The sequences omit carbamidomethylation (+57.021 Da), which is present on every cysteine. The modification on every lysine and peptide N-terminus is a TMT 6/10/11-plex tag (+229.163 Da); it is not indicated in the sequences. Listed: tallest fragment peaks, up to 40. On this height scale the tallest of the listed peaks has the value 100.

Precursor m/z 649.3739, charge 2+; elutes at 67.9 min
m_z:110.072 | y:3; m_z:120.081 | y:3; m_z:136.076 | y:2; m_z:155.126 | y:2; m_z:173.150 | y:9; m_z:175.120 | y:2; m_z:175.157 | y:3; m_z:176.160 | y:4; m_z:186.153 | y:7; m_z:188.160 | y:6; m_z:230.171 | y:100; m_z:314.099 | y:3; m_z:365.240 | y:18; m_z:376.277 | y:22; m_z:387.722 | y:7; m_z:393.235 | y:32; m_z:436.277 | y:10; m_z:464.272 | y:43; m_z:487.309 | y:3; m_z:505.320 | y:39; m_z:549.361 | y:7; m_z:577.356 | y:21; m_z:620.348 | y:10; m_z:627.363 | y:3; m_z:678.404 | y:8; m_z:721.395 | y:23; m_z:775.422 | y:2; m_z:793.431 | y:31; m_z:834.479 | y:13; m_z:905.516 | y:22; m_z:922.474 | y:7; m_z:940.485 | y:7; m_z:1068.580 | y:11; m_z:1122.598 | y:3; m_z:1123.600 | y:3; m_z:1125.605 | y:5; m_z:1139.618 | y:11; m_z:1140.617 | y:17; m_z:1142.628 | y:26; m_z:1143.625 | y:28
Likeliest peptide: YAITDEK - firm, 99%
PTMs: only the fixed ones
Theoretical neutral mass: 1296.7331 Da
Bonds covered: 6 of 6
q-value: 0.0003
Source protein: Nucleolar complex protein 2 (NOC2, P39744)
Position in protein: 223-229
Protein's organism: Saccharomyces cerevisiae
Order not fixed by the main ion series: none
Marked peaks:
136.076  imm. Y
230.171  tag ion
365.240  a1
376.277  y1
393.235  b1
436.277  a2
464.272  b2
487.309  y2-H2O
505.320  y2
549.361  a3
577.356  b3
620.348  y3
678.404  b4
721.395  y4
775.422  b5-H2O
793.431  b5
834.479  y5
905.516  y6
922.474  b6

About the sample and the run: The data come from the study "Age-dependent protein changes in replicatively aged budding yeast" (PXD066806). In terms of species, the sample is from Saccharomyces cerevisiae. enzyme=trypsin. What were the spectra measured on? Q Exactive.